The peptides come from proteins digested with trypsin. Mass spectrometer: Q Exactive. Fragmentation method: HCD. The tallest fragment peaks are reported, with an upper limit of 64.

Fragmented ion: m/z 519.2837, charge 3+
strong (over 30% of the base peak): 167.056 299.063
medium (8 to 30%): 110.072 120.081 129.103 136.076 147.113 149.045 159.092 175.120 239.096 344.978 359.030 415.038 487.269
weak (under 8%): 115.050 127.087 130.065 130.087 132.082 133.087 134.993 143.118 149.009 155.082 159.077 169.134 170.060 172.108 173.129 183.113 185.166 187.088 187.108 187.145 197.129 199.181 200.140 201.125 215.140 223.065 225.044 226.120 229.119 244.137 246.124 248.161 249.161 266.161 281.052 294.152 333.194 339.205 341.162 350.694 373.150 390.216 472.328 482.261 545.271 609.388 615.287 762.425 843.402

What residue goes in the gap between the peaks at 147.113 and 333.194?
Gap of 186.081 observed, consistent with residue mass 186.079 for tryptophan (W).

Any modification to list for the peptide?
No, none to report.

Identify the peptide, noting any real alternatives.
KHGEYLDLLPGWK 0.99

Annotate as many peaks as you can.
129.10 y(1)-H2O, 487.27 y(4), 136.08 immonium Y, 147.11 y(1), 159.09 immonium W, 110.07 immonium H, 130.09 y(1)-NH3, 341.16 PGW internal, 843.40 b(7), 333.19 y(2), 390.22 y(3), 244.14 y(4)++, 266.16 b(2), 615.29 b(5)

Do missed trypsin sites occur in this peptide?
Yes, 1; the enzyme did not cut after K1.

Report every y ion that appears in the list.
y1, y2, y3 and y4.